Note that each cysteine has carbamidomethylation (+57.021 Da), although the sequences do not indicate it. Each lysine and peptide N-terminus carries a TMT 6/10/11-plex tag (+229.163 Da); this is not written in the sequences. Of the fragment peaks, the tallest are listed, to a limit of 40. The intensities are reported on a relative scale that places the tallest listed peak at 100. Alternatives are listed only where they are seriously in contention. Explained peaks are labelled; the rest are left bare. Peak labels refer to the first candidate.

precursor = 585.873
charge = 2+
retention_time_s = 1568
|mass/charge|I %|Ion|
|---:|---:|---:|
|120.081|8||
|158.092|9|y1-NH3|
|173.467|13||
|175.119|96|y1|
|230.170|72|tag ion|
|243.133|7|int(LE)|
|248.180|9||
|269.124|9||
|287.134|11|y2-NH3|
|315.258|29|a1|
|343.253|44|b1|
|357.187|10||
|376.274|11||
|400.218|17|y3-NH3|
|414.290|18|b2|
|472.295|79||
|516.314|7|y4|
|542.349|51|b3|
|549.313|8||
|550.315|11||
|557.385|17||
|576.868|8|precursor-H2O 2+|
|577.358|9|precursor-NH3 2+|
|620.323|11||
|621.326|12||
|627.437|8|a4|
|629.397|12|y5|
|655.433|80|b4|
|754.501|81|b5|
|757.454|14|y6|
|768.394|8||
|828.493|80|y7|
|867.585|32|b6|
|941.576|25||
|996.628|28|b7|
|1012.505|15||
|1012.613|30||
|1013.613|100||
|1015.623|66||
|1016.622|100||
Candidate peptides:
* IAQLVLER (99%)
PTMs: only the fixed ones; Molecular formula: C50[13C]4H96N13[15N]O14; Calculated mass: 1169.7335 Da; Order not shown by the fragments: none

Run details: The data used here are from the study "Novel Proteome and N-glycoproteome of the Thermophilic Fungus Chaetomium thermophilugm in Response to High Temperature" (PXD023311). Sample: Thermochaetoides thermophila. Sample conditions: strain: CGMCC 3.17990; material: mycelium; medium: CCM medium; time: 3 days growth; temperature: 30, 50 and 55 °C mixed in one TMT set; fraction: 17. The protease here was trypsin. Instrument: Q Exactive Plus (fragmentation by HCD).